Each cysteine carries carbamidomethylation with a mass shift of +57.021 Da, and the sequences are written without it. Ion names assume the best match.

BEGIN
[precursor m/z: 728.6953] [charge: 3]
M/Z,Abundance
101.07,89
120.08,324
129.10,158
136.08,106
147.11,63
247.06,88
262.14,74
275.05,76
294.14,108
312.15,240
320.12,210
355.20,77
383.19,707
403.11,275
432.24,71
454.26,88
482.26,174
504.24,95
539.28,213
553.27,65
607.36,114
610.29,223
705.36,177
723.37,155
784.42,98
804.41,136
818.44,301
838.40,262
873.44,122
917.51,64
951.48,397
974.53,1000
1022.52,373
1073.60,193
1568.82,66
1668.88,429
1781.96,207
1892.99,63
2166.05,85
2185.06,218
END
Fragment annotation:
| m/z | ion |
|---|---|
| 147.11 | y1 +K |
| 804.41 | y7 |
| 951.48 | y8 +F |
| 784.42 | y13(2+) |
| 1668.88 | y14 +T |
| 1781.96 | y15 +L |
| 1892.99 | y16 +Q(-17.03) |
| 403.11 | b3 +CMQ(-17.03) |
| 129.10 | y1-H2O |
| 553.27 | y5-NH3 |
| 101.07 | imm. Q |
| 120.08 | imm. F |
Proposed peptide: CMQ(-17.03)LTDFILKFPHSAHQK
Match probability: 35%

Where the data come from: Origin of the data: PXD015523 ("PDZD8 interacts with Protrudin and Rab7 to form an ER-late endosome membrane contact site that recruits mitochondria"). The sample is from Homo sapiens. Conditions of this sample: strain: HCT116; material: cells; treatment: DSP crosslinking; extract: immunoprecipitation, on-bead tryptic digest. The proteins were cleaved with trypsin. Mass spectrometer used: Q Exactive Plus. These are deconvoluted peaks, so an ion of higher charge, the precursor included, can appear at its 1+ m/z.